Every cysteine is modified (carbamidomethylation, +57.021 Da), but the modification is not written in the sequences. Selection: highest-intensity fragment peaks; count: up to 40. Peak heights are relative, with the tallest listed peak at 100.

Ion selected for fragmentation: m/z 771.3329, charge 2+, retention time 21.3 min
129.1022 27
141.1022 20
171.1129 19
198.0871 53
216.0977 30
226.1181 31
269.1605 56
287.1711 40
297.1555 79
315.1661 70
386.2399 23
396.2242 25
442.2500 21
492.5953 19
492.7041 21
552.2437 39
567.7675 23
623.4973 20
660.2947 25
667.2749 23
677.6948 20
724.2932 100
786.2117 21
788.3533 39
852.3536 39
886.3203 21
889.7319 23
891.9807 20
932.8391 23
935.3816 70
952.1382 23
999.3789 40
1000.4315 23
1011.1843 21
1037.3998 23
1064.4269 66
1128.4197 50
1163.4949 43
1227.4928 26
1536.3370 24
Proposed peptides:
* AGSVVEM(ox)QGDEM(ox)TR (0.99)
Elemental formula: C59H100N18O26S2 | Backbone bonds with an ion: 8 of 13 | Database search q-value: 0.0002 | Protein match: Isocitrate dehydrogenase [NADP] (IDH1, A0A671YFF8) | Residues: 13-26 | Species: Sparus aurata | Order taken from the database: A1-S3, E11-R14
Annotated peaks:
129.1022 27 unknown
141.1022 20 unknown
171.1129 19 unknown
198.0871 53 b3-H2O
216.0977 30 b3
226.1181 31 unknown
269.1605 56 unknown
287.1711 40 a4
297.1555 79 b4-H2O
315.1661 70 b4
386.2399 23 unknown
396.2242 25 b5-H2O
442.2500 21 unknown
492.5953 19 unknown
492.7041 21 unknown
552.2437 39 y4
567.7675 23 unknown
623.4973 20 unknown
660.2947 25 y6-CH4SO
667.2749 23 y5
677.6948 20 unknown
724.2932 100 y6
786.2117 21 unknown
788.3533 39 y7-CH4SO
852.3536 39 y7
886.3203 21 unknown
889.7319 23 unknown
891.9807 20 unknown
932.8391 23 unknown
935.3816 70 y8-CH4SO
952.1382 23 unknown
999.3789 40 y8
1000.4315 23 unknown
1011.1843 21 unknown
1037.3998 23 unknown
1064.4269 66 y9-CH4SO
1128.4197 50 y9
1163.4949 43 y10-CH4SO
1227.4928 26 y10
1536.3370 24 unknown

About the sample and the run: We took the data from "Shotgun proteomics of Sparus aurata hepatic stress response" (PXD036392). The analysed material came from Sparus aurata. Enzyme used for proteolysis: trypsin. Instrument: Q Exactive.